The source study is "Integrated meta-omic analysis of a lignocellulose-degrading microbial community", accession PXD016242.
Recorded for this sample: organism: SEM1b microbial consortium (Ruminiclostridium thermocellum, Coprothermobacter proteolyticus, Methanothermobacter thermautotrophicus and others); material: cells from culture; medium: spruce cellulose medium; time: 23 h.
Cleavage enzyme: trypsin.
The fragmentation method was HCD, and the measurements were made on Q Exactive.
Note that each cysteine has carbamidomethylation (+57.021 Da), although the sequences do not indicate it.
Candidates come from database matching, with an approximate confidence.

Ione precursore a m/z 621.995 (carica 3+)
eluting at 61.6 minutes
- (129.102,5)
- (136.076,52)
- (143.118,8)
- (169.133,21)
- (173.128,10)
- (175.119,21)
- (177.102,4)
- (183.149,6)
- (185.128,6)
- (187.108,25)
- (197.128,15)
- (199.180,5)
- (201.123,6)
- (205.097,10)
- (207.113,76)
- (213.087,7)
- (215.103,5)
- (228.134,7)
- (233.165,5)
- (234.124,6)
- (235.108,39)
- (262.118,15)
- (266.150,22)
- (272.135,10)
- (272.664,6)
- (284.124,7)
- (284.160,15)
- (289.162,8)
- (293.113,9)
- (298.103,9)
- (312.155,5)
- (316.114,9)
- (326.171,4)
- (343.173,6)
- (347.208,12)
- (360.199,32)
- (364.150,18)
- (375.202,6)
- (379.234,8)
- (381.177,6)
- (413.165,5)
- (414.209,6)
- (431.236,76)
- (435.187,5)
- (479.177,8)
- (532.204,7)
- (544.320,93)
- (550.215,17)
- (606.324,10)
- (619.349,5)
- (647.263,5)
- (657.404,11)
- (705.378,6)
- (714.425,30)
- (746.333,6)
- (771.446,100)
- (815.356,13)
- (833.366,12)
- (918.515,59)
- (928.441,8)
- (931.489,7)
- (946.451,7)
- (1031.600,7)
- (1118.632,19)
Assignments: 175.119 is y1 +R, 289.162 is y2 +N, 360.199 is y3 +A, 431.236 is y4 +A, 544.320 is y5 +I, 272.664 is y5(2+), 657.404 is y6 +I, 714.425 is y7 +G, 771.446 is y8 +G, 918.515 is y9 +F, 1031.600 is y10 +I, 1118.632 is y11 +S, 235.108 is b2 +AY, 364.150 is b3 +E, 435.187 is b4 +A, 550.215 is b5 +D, 647.263 is b6 +P, 746.333 is b7 +V, 833.366 is b8 +S, 946.451 is b9 +I, 272.135 is y2-NH3, 343.173 is y3-NH3, 414.209 is y4-NH3, 532.204 is b5-H2O, 815.356 is b8-H2O, 928.441 is b9-H2O, 207.113 is a2, 169.133 is PV-CO internal, 173.128 is SI-CO internal, 177.102 is FG-CO internal, 185.128 is IA internal, 187.108 is VS internal, 197.128 is PV internal, 201.123 is SI internal, 205.097 is FG internal, 213.087 is DP internal, 228.134 is GGI internal, 262.118 is FGG internal, 266.150 is PVS-H2O internal, 284.124 is ADP internal, 284.160 is PVS internal, 293.113 is YE internal, 298.103 is EAD-H2O internal, 312.155 is DPV internal, 316.114 is EAD internal, 375.202 is IFGG internal, 413.165 is EADP internal, 479.177 is YEAD internal, 136.076 is immonium Y
Potential peptides: {"AYEADPVSIFGGIIAANR": "99%"}
Modifications: none
Calculated mass: 1862.9527 Da
Explained intensity: 91%
Backbone bonds with an ion: 16 of 17
Observed mass: 1862.963 Da